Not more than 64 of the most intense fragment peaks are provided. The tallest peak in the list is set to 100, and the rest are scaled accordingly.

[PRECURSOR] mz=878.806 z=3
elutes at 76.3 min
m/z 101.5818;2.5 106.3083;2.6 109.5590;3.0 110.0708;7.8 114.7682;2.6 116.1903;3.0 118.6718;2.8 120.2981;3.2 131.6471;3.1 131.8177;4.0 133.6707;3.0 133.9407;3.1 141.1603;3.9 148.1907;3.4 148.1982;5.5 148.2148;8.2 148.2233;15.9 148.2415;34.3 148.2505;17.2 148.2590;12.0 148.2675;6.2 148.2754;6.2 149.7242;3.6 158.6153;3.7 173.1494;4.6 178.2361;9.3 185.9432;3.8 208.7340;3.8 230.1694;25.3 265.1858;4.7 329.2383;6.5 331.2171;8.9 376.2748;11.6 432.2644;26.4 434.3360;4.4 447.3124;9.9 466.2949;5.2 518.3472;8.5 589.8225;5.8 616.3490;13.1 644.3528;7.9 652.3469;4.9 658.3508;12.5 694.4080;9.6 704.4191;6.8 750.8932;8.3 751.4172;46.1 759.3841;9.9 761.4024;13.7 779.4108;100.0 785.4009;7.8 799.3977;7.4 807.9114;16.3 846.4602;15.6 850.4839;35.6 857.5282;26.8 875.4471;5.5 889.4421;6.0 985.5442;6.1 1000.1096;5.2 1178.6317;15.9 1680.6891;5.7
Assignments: y1 +K(tmt) at 376.27; y2 +A at 447.31; y3 +A at 518.35; y6 +PEI at 857.53; b1 +(tmt)-V at 329.24; b2 +H at 466.29; b4 +LD at 694.41; b9 at 1178.63; b9 2+ at 589.82; b10 2+ +H at 658.35; b12 2+ +AN at 750.89; b13 2+ +N at 807.91; b14 2+ +Y at 889.44; b13-NH3 2+ at 799.40; H immonium at 110.07; tag ion at 230.17
Putative peptide: (tmt)-VHLDIQGGEHANNYPEIAAK(tmt) 0.99
Chemical formula: C111[13C]8H186N30[15N]2O35; Calculated mass: 2633.3967 Da; Matched intensity: 27%; Bond coverage: 11 of 19; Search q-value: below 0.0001; Protein: GOLD domain-containing protein (TMED4, A0ABI7XRY0)

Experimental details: Species sampled: Felis catus. Sample details: material: kidney cortex. The peptides result from digestion with trypsin. MS used: Orbitrap Fusion Lumos.